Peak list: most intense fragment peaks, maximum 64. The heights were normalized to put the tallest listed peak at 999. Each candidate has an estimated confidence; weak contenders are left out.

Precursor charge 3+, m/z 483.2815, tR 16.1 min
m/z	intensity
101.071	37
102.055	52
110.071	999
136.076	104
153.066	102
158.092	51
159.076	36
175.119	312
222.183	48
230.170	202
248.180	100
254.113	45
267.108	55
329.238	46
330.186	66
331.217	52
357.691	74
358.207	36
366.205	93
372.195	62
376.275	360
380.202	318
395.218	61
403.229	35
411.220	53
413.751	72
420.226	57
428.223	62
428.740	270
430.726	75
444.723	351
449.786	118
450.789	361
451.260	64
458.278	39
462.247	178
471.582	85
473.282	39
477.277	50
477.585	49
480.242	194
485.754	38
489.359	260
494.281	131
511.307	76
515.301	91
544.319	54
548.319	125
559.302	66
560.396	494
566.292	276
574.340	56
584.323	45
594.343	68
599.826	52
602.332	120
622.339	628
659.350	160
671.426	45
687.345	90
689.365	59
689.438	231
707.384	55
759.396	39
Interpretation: (tmt)-TYQHEALK(tmt) (firm, 99%)
Chemical formula: C60[13C]8H108N14[15N]2O18; Calculated monoisotopic mass: 1446.8237 Da; Mass error: -0.7 ppm; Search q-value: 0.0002; Protein: Restriction endonuclease subunit R (E8L03_10900, A0ABX6NGR6); Observed mass: 1446.823 Da
Labelled peaks: y1 at 376.275, y2 at 489.359, y3 at 560.396, y4 at 689.438, y5^2+ at 413.751, b1 at 331.217, b2 at 494.281, b3 at 622.339, b4 at 759.396, b4^2+ at 380.202, b5^2+ at 444.723, b6^2+ at 480.242, y4-H2O at 671.426, a3 at 594.343, parent-H2O^3+ at 477.277, int. HE at 267.108, imm(Q) at 101.071, imm(E) at 102.055, imm(H) at 110.071, imm(Y) at 136.076, whole tag at 230.170

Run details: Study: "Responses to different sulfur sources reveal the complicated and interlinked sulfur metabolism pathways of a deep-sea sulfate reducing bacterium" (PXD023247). Sample species: Oceanidesulfovibrio marinus. Conditions of this sample: run type: fraction series; strain: CS1; material: cells. The protein sample was treated with trypsin for digestion. Acquisition details: instrument Q Exactive Plus, fragmentation HCD.